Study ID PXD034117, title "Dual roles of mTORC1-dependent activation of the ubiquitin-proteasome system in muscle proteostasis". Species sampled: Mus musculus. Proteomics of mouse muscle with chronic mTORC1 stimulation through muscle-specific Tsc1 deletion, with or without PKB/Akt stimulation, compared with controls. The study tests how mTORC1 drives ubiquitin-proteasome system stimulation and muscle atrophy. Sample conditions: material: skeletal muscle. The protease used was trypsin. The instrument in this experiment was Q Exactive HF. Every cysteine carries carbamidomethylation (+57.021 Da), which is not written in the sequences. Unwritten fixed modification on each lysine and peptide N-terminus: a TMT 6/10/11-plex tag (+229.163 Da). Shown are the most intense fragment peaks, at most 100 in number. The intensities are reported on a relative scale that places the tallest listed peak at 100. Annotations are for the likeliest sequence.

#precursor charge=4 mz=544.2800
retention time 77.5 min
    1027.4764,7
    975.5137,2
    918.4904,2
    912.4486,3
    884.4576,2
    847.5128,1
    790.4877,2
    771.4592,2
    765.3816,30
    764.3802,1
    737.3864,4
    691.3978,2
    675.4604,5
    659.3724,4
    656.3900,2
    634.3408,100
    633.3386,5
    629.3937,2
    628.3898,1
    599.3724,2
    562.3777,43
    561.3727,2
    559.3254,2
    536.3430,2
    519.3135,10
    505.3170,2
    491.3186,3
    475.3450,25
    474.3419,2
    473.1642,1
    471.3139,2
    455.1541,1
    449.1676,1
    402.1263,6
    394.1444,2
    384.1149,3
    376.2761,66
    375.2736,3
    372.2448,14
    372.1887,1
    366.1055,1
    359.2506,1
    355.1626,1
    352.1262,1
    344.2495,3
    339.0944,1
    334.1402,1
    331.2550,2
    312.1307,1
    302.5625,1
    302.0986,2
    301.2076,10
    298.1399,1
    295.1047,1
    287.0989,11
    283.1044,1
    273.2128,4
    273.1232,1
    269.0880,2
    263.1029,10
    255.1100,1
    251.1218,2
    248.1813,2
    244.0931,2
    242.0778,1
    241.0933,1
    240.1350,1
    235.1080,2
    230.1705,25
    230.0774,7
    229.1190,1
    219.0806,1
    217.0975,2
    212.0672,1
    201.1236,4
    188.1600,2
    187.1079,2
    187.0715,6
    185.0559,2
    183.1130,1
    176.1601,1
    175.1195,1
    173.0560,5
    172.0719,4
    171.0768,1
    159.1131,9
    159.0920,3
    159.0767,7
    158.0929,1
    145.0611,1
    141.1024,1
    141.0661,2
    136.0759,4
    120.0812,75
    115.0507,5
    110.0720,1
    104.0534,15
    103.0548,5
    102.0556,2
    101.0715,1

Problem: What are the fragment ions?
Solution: y1 (376.2761), y2 (475.3450), y3 (562.3777), y4 (675.4604), y5 (790.4877), y6 (847.5128), b1 (301.2076), b2 (372.2448), b3 (519.3135), b4 (634.3408), b5 (765.3816), b6 (912.4486), b7 (1027.4764), y1-NH3 (359.2506), a1 (273.2128), a2 (344.2495), a3 (491.3186), a5 (737.3864), a6 (884.4576), internal GG (115.0507), internal DG-CO (145.0611), internal DA-CO (159.0767), internal SV-CO (159.1131), internal GGG (172.0719), internal DG (173.0560), internal IS-H2O (183.1130), internal DA (187.0715), internal SV (187.1079), internal IS (201.1236), internal DI (229.1190), internal DGG (230.0774), internal FD-CO (235.1080), internal ADG (244.0931), internal FD (263.1029), internal DGGG (287.0989), internal DAD (302.0986), internal AFD (334.1402), internal FDM (394.1444), internal FDAD (449.1676), imm. M (104.0534), imm. F (120.0812), whole tag (230.1705)

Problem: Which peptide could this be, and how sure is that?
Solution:
1. AAFDMFDADGGGDISVK (confidence 99%)